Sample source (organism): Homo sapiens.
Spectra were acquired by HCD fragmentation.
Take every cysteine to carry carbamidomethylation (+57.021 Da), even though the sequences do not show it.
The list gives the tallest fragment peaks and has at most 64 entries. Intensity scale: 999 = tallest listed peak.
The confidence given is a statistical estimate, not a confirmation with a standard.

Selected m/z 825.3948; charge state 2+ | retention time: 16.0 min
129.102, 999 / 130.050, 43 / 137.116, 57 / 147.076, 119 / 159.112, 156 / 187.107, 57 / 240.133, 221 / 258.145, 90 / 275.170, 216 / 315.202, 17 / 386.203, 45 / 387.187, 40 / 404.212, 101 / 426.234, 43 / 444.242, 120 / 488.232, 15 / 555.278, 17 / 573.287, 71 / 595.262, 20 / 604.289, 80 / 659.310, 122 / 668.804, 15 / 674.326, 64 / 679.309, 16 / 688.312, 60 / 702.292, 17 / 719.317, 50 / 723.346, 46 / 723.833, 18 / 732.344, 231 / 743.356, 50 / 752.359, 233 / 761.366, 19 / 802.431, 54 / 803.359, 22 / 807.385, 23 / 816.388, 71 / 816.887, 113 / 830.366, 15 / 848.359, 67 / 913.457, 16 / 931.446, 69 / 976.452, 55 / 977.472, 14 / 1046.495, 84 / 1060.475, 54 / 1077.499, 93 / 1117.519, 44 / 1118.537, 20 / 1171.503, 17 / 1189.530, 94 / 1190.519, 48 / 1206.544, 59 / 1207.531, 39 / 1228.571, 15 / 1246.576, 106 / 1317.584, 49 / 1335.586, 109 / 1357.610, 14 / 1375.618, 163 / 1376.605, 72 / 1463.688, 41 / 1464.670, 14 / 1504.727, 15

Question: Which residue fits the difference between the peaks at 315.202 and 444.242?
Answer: The residue matching the gap of 129.040 is glutamate (E), residue mass 129.043.

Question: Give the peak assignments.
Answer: 752.36 b13++, 732.34 y12++, 275.17 y2, 1375.62 b12, 159.11 a2, 444.24 b4, 147.08 y1, 816.89 precursor-NH3++, 1335.59 y11, 1246.58 b11, 404.21 y3, 1077.50 y9, 258.15 y2-NH3, 1046.50 b9, 604.29 y5, 573.29 b5, 816.39 precursor-H2O++, 848.36 y7, 674.33 b6, 688.31 b12++, 1206.54 y10, 187.11 b2, 976.45 y8, 1060.48 y9-NH3, 802.43 b7, 719.32 y6, 743.36 b13-H2O++, 1317.58 y11-H2O, 723.35 y12-H2O++, 386.20 y3-H2O, 426.23 b4-H2O, 130.05 y1-NH3, 1463.69 y12, 387.19 y3-NH3, 595.26 y10-NH3++, 723.83 y12-NH3++, 315.20 b3, 702.29 y6-NH3, 555.28 b5-H2O, 679.31 b12-H2O++, 913.46 b8-H2O, 1228.57 b11-H2O, 488.23 KEET internal, 1357.61 b12-H2O

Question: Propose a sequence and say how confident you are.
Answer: {"SVKEETKEDAEEKQ": 0.99}

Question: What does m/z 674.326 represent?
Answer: m/z 674.326 is assigned as b6, that is, the first 6 residues (SVKEET), charge 1+.

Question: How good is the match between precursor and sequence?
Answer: Since the calculated m/z is 825.3969, the error works out to -2.5 ppm.

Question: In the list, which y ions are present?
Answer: y1, y2, y3, y5, y6, y7, y8, y9, y10, y11 and y12.